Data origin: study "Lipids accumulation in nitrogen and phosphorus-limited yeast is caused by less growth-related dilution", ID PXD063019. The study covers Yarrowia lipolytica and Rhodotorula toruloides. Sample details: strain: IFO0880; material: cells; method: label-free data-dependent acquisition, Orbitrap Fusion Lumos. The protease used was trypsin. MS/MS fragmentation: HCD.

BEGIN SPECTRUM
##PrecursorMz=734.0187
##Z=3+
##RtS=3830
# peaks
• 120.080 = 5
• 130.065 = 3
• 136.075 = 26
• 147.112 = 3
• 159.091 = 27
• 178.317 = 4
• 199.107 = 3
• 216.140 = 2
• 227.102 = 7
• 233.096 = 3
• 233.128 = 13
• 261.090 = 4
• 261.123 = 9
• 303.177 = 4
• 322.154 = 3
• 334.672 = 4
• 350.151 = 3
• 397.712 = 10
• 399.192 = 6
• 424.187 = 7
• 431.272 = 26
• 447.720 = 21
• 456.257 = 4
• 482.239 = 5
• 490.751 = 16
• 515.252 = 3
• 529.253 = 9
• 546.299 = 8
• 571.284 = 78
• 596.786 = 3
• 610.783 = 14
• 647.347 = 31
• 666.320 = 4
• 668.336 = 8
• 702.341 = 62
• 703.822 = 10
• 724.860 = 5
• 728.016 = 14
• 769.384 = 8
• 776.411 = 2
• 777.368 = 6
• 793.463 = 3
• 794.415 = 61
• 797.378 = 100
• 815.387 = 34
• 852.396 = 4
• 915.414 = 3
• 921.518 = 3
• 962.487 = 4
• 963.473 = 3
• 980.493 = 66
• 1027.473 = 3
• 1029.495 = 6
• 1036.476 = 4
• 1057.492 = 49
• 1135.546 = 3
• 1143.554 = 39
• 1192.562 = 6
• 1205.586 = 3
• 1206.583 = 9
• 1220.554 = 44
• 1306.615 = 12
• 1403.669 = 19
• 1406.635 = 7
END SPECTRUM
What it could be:
- REGIDPEPYYWFTDQRK, 99%
Formula: C101H142N26O30
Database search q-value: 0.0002
Neutral mass: 2199.034 Da
Order not shown by the fragments: R1-I4, Q15-R16
Labelled peaks:
- 147.112: y1
- 431.272: y3
- 216.140: y3^2
- 546.299: y4
- 647.347: y5
- 794.415: y6
- 397.712: y6^2
- 980.493: y7
- 490.751: y7^2
- 1143.554: y8
- 1306.615: y9
- 1403.669: y10
- 702.341: y10^2
- 815.387: y12^2
- 456.257: b4
- 571.284: b5
- 668.336: b6
- 334.672: b6^2
- 797.378: b7
- 399.192: b7^2
- 447.720: b8^2
- 1057.492: b9
- 529.253: b9^2
- 1220.554: b10
- 610.783: b10^2
- 1406.635: b11
- 703.822: b11^2
- 1027.473: b16^2
- 776.411: y6-H2O
- 962.487: y7-H2O
- 963.473: y7-NH3
- 482.239: y7-NH3^2
- 769.384: a7
- 1029.495: a9
- 1192.562: a10
- 728.016: precursor-H2O^3
- 199.107: internal PE-CO
- 227.102: internal PE
- 233.128: internal PY-CO
- 261.123: internal PY
- 322.154: internal YW-CO
- 350.151: internal YW
- 424.187: internal PYY
- 120.080: imm F
- 136.075: imm Y
- 159.091: imm W